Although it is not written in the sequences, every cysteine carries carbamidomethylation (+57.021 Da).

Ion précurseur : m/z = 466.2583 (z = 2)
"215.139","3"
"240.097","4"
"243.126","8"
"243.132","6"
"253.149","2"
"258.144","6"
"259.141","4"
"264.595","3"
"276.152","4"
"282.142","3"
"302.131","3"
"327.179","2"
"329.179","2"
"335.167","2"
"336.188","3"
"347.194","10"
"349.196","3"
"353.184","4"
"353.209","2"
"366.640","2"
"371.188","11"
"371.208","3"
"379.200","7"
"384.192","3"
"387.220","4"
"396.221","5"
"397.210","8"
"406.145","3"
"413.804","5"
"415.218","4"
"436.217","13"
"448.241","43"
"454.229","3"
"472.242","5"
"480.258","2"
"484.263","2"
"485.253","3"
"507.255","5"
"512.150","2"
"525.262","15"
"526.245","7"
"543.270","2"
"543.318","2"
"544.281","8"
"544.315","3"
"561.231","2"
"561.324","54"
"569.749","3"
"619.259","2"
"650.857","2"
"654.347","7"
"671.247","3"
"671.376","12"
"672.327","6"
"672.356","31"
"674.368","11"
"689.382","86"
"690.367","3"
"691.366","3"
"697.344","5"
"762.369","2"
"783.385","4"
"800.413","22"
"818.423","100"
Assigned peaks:
- 818.423: y7
- 689.382: y6
- 561.324: y5
- 448.241: y4
- 672.356: y6-17
- 800.413: y7-18
- 671.376: y6-18
- 371.188: b3
- 347.194: y3
- 243.132: b2
- 258.144: y2-18
- 472.242: EQLT internal
- 276.152: y2
- 353.184: b3-18
- 415.218: LTAE internal
- 336.188: y6-18^2
- 215.139: a2
- 543.318: y5-18
- 329.179: y3-18
First choice: IEQLTAEK
Certainty: 0.99
Other candidates: none
Formula: C40H70N10O15; Theoretical neutral mass: 930.5022 Da; Precursor mass error: -0.2 ppm; Cleavages seen: 6 of 7; Precursor neutral mass: 930.502 Da; Stretches of unproven order: E7-K8

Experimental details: The specimen is from Caulobacter vibrioides NA1000. The sample: strain: NA1000; medium: PYE. Digestion protease: trypsin. Tandem mass spectra were obtained on timsTOF Pro.